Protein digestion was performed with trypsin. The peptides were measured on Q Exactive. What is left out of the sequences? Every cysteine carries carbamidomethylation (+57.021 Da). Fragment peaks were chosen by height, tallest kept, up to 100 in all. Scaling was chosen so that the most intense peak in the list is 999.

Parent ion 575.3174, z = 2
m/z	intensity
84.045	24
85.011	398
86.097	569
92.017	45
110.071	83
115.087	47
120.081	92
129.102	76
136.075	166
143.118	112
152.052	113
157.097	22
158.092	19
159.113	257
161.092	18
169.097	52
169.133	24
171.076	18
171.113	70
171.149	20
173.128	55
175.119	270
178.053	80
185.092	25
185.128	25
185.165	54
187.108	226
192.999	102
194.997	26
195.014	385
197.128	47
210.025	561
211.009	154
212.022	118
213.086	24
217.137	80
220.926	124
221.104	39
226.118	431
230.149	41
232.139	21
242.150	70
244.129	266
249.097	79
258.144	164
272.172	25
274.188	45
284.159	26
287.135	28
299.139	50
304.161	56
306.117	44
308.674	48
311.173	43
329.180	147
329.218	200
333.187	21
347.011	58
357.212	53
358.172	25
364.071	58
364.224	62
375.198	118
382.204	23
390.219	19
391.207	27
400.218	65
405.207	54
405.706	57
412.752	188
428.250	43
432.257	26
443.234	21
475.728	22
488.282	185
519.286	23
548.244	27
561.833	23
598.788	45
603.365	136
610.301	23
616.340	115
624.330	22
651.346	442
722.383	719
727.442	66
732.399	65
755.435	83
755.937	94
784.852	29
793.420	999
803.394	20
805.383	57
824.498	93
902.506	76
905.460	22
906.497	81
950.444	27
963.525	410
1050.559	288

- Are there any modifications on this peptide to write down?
  No reportable modification.

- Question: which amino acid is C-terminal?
  That is arginine (R).

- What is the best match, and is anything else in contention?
  VSGLAAYIAER (99%)

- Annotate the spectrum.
  m/z 84.045: imm(E-H2O)
m/z 86.097: imm(L/I)
m/z 136.075: imm(Y)
m/z 143.118: internal GL-CO
m/z 158.092: y1-NH3+
m/z 159.113: a2+
m/z 169.097: b2-H2O+
m/z 171.113: internal GL
m/z 175.119: y1+
m/z 185.128: internal LA
m/z 187.108: b2+
m/z 226.118: b3-H2O+
m/z 242.150: internal GLA
m/z 244.129: b3+
m/z 258.144: internal SGL
m/z 287.135: y2-NH3+
m/z 304.161: y2+
m/z 329.180: internal SGLA
m/z 329.218: a4+
m/z 357.212: b4+
m/z 358.172: y3-NH3+
m/z 375.198: y3+
m/z 428.250: b5+
m/z 488.282: y4+
m/z 651.346: y5+
m/z 722.383: y6+
m/z 793.420: y7+
m/z 906.497: y8+
m/z 963.525: y9+
m/z 1050.559: y10+
Probable co-eluting peptide: VVEHREPSFDEQDLPSVSAR (4+, m/z 575.03): y3+ 333.187, y4+ 432.257, y5+ 519.286, y6+ 616.340